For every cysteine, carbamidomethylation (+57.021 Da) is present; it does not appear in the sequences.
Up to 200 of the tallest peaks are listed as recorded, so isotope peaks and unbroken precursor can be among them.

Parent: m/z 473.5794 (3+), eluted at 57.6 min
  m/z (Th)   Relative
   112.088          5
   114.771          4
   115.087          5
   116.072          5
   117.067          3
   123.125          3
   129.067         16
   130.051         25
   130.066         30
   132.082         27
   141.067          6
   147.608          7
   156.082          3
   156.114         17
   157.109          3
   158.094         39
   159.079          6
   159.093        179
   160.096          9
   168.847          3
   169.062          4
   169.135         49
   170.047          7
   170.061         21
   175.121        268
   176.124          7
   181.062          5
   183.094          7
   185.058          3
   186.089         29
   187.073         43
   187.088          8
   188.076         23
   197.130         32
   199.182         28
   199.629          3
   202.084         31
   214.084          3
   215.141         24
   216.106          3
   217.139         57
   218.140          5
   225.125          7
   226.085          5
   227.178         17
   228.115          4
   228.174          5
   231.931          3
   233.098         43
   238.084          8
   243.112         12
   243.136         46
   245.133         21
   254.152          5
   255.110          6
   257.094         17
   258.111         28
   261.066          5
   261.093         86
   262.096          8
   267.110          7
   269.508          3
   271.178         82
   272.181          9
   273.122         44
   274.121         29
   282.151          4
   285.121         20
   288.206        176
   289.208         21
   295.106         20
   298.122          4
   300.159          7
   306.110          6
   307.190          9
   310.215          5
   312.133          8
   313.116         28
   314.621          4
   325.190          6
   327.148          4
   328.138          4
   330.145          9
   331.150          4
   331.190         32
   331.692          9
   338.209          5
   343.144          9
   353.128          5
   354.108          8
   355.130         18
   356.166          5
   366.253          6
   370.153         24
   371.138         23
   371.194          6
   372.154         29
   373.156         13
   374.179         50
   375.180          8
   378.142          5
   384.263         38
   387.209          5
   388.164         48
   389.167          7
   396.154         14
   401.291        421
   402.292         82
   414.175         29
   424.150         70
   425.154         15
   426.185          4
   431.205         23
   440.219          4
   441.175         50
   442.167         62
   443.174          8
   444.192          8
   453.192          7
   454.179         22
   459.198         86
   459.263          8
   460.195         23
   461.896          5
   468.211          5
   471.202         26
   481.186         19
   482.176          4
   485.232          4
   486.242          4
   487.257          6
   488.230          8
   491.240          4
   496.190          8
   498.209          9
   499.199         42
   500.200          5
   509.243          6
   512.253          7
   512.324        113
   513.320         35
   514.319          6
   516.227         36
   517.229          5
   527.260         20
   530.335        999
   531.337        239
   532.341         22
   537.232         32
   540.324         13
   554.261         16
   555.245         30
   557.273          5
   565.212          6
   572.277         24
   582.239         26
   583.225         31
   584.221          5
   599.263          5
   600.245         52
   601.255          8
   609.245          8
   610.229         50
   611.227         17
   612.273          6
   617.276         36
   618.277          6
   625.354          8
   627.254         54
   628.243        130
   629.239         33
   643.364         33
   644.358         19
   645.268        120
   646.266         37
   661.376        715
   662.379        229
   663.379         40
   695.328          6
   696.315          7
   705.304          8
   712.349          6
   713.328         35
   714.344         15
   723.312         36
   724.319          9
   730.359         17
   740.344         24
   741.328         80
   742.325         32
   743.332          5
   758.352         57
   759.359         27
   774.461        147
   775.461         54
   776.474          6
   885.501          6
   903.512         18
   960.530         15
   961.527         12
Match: WSNAGELMELIR
Match confidence: secure, 99%
Share of listed intensity explained: 77%
Protein: Translation initiation factor eIF2B subunit beta (EIF2B2, P49770)
Position in protein: 51-62
Organism: Homo sapiens
Measured neutral mass: 1417.716 Da
Matched peaks:
175.12 y1
288.21 y2
401.29 y3
530.34 y4
661.38 y5
331.19 y5++
774.46 y6
903.51 y7
960.53 y8
274.12 b2
388.16 b3
516.23 b5
645.27 b6
758.35 b7
157.11 y1-H2O
158.09 y1-NH3
271.18 y2-NH3
384.26 y3-NH3
512.32 y4-H2O
643.36 y5-H2O
885.50 y7-H2O
370.15 b3-H2O
371.14 b3-NH3
498.21 b5-H2O
499.20 b5-NH3
627.25 b6-H2O
628.24 b6-NH3
740.34 b7-H2O
741.33 b7-NH3
488.23 a5
617.28 a6
730.36 a7
129.07 int(AG)
159.08 int(GE-CO)
169.06 int(GE-H2O)
186.09 int(NA)
187.07 int(GE)
199.18 int(LI-CO)
202.08 int(SN)
215.14 int(EL-CO)
217.14 int(LM-CO)
225.13 int(EL-H2O)
227.18 int(LI)
233.10 int(ME-CO)
243.11 int(NAG)
243.14 int(EL)
245.13 int(LM)
255.11 int(SNA-H2O)
258.11 int(AGE)
261.09 int(ME)
273.12 int(SNA)
300.16 int(GEL)
330.15 int(SNAG)
356.17 int(ELM-H2O)
371.19 int(AGEL)
372.15 int(NAGE)
374.18 int(ELM)
112.09 immonium R-NH3
159.09 immonium W
160.10 immonium W isotope
176.12 y1 isotope
218.14 int(LM-CO) isotope
262.10 int(ME) isotope
272.18 y2-NH3 isotope
289.21 y2 isotope
331.15 int(SNAG) isotope
331.69 y5++ isotope
373.16 int(NAGE) isotope
375.18 int(ELM) isotope
389.17 b3 isotope
402.29 y3 isotope
500.20 b5-NH3 isotope
517.23 b5 isotope
531.34 y4 isotope
532.34 y4 2nd isotope
618.28 a6 isotope
646.27 b6 isotope
662.38 y5 isotope
663.38 y5 2nd isotope
742.33 b7-NH3 isotope
743.33 b7-NH3 2nd isotope
759.36 b7 isotope
775.46 y6 isotope
961.53 y8 isotope

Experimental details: The sample was obtained from Homo sapiens. Digestion was done with trypsin. Fragmentation by HCD.